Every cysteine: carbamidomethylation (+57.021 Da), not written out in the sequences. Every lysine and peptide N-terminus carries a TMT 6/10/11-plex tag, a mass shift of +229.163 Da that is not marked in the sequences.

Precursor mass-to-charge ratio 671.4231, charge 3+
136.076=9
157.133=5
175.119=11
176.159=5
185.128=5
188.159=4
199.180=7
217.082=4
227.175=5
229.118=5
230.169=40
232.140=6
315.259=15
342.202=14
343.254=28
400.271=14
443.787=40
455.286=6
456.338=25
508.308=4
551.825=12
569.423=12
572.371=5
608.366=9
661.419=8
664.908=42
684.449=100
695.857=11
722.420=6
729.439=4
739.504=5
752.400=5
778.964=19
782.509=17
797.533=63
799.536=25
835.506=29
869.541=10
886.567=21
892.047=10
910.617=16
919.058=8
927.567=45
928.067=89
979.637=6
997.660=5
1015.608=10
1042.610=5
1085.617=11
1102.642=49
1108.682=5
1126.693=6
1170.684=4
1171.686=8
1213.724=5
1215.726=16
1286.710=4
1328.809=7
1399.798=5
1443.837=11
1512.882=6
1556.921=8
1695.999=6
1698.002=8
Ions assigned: [(175.119, "y1"), (199.180, "internal-IL-CO"), (217.082, "internal-SE"), (227.175, "internal-IL"), (229.118, "internal-LD"), (230.169, "intact tag"), (232.140, "y2"), (315.259, "a1"), (342.202, "internal-ILD"), (343.254, "b1"), (400.271, "y5++"), (443.787, "y6++"), (455.286, "internal-ILDL"), (456.338, "b2"), (508.308, "y7++"), (551.825, "y8++"), (569.423, "b3"), (572.371, "y3-NH3"), (608.366, "y9++"), (664.908, "y10++"), (684.449, "b4"), (722.420, "y11++"), (778.964, "y12++"), (782.509, "y5-NH3"), (797.533, "b5"), (799.536, "y5"), (835.506, "y13++"), (869.541, "y6-NH3"), (886.567, "y6"), (910.617, "b6"), (979.637, "b7-H2O"), (1015.608, "y7"), (1085.617, "y8-NH3"), (1102.642, "y8"), (1108.682, "b8-H2O"), (1126.693, "b8"), (1213.724, "b9"), (1215.726, "y9"), (1328.809, "y10"), (1443.837, "y11"), (1556.921, "y12")]
Leading candidate: IILDLISESPIKGR (prob. 99%)
Monoisotopic mass: 2011.2447 Da; Precursor mass error: +1.4 ppm; Share of listed intensity explained: 74%; Protein match: Heterogeneous nuclear ribonucleoprotein K (Hnrnpk, P61979); Species: Mus musculus; Observed mass: 2011.247 Da; Residues the ladder does not order: P10-K12

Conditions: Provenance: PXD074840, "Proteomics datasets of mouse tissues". Sample source (organism): Mus musculus. Enzyme: trypsin. Fragmentation: HCD; instrument: Orbitrap Exploris 240.